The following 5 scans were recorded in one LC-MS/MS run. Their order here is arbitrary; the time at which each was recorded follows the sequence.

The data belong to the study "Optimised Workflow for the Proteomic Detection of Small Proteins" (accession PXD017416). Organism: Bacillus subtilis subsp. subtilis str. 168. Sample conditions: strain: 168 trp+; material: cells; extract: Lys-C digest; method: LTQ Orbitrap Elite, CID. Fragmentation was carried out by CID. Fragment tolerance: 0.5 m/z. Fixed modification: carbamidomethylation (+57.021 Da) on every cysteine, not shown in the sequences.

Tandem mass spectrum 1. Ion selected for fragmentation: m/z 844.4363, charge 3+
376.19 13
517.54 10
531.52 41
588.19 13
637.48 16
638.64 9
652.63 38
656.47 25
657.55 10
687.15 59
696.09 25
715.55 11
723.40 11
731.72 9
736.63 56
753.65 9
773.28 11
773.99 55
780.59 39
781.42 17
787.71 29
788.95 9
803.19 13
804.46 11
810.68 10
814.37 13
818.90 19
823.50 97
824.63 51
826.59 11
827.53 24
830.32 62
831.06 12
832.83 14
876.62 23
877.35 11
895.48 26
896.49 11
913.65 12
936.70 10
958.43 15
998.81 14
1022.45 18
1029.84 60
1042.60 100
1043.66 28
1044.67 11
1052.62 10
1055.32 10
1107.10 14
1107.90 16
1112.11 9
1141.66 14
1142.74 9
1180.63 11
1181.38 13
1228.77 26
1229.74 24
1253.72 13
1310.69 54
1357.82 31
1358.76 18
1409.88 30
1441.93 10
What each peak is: 723.40 y6, 780.59 y7, 895.48 y8, 1042.60 y9, 1141.66 y10, 1228.77 y11, 1357.82 y12, 804.46 y14++, 958.43 y17++, 1022.45 y18++, 1107.10 y20++, 1180.63 y21++, 787.71 y21+++, 376.19 b3, 827.53 b7, 531.52 b9++, 588.19 b10++, 652.63 b11++, 696.09 b12++, 876.62 b15++, 1055.32 b19++, 687.15 b12-H2O++, 781.42 y7 isotope, 896.49 y8 isotope, 1142.74 y10 isotope, 1229.74 y11 isotope, 1358.76 y12 isotope
Ranked matches:
#1 [+43.0058]-QFGIKPIPHIESVFDGGENIYK (confidence 0.85)
#2 something else (confidence 0.15)
RT (min): 120.4

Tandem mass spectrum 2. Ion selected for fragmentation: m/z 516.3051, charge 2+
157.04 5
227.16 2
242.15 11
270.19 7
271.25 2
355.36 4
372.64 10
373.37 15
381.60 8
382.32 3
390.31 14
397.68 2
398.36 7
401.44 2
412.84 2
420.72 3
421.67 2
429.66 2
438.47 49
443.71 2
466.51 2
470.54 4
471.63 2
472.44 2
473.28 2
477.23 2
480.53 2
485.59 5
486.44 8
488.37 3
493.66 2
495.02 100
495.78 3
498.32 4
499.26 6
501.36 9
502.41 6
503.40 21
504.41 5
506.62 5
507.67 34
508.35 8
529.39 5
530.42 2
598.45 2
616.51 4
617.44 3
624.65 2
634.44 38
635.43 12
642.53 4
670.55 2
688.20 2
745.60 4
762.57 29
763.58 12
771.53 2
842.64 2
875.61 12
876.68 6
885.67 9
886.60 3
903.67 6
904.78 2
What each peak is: 390.31 y3, 503.40 y4, 634.44 y5, 762.57 y6, 875.61 y7, 438.47 y7++, 270.19 b2, 398.36 b3, 529.39 b4, 642.53 b5, 885.67 b7, 486.44 y4-NH3, 616.51 y5-H2O, 242.15 a2, 501.36 a4, 507.67 precursor-H2O++, 504.41 y4 isotope, 530.42 b4 isotope, 635.43 y5 isotope, 763.58 y6 isotope, 876.68 y7 isotope, 886.60 b7 isotope
Ranked matches:
#1 [+43.0058]-ILQMLSRK (confidence 0.90)
RT (min): 109.4

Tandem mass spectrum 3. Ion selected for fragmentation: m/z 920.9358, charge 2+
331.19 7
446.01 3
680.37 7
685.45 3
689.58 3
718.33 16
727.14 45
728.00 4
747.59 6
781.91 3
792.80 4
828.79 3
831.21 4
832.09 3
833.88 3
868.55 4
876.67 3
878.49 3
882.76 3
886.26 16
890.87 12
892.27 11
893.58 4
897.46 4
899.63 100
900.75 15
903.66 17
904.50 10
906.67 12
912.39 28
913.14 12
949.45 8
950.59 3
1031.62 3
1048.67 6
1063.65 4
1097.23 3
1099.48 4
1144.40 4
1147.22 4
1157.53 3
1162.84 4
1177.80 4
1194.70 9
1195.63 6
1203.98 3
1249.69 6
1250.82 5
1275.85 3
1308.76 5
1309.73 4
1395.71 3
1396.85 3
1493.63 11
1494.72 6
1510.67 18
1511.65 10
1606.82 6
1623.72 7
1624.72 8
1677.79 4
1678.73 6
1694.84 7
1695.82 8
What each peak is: 331.19 y3, 892.27 y8, 1048.67 y9, 727.14 y12++, 833.88 y14++, 680.37 b5, 949.45 b7, 1063.65 b8, 1194.70 b9, 1308.76 b10, 1395.71 b11, 1510.67 b12, 1623.72 b13, 1694.84 b14, 1031.62 y9-NH3, 1493.63 b12-NH3, 1606.82 b13-NH3, 1677.79 b14-NH3, 718.33 y12-H2O++ or y12-NH3++, 950.59 b7 isotope, 1195.63 b9 isotope, 1309.73 b10 isotope, 1396.85 b11 isotope, 1494.72 b12-NH3 isotope, 1511.65 b12 isotope, 1624.72 b13 isotope, 1695.82 b14 isotope
Ranked matches:
#1 [+43.0058]-MVDQYLRNMNSDLAK (confidence 0.90)
RT (min): 118.3

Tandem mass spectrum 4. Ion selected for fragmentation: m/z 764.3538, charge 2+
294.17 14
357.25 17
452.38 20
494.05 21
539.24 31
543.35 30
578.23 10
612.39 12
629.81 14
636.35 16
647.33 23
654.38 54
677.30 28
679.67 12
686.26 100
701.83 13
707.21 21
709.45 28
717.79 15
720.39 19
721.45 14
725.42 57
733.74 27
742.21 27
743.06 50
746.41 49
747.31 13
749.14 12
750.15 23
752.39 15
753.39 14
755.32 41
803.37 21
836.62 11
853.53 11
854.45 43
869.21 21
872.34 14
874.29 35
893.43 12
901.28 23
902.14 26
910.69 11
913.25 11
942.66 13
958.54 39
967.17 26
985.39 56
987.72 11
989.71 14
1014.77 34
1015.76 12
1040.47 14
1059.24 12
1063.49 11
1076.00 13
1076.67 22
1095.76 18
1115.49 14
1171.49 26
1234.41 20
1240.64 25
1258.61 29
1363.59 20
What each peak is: 294.17 y2, 452.38 y4, 539.24 y5, 654.38 y6, 725.42 y7, 854.45 y8, 985.39 y9, 1171.49 y11, 1258.61 y12, 629.81 y12++, 686.26 y13++, 357.25 b3, 543.35 b5, 803.37 b7, 636.35 y6-H2O, 1115.49 b11-H2O, 1363.59 b13-H2O, 755.32 precursor-H2O++
Ranked matches:
#1 [+43.0058]-IISGEMEADSGTFK (confidence 0.90)
RT (min): 111.2

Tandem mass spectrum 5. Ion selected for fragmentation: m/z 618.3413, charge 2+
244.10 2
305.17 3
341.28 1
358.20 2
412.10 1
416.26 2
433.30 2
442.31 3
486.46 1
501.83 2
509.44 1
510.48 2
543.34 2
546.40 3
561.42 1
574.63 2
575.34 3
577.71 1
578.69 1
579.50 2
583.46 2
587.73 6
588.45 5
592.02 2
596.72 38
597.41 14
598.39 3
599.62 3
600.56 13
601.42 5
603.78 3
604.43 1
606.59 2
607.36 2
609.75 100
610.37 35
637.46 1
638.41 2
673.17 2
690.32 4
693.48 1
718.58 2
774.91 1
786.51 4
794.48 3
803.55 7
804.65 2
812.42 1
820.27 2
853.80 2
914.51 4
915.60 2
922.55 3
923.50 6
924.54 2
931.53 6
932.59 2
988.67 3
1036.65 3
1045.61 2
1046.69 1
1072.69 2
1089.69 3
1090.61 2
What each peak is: 305.17 y3, 433.30 y4, 546.40 y5, 794.48 y7, 923.50 y8, 1036.65 y9, 442.31 b3, 690.32 b5, 803.55 b6, 931.53 b7, 988.67 b8, 1089.69 b9, 786.51 b6-NH3, 914.51 b7-NH3, 609.75 precursor-H2O++, 804.65 b6 isotope, 915.60 b7-NH3 isotope, 924.54 y8 isotope, 932.59 b7 isotope, 1090.61 b9 isotope
Ranked matches:
#1 [+43.0058]-RLETFLQGTK (confidence 0.85)
#2 something else (confidence 0.15)
RT (min): 83.8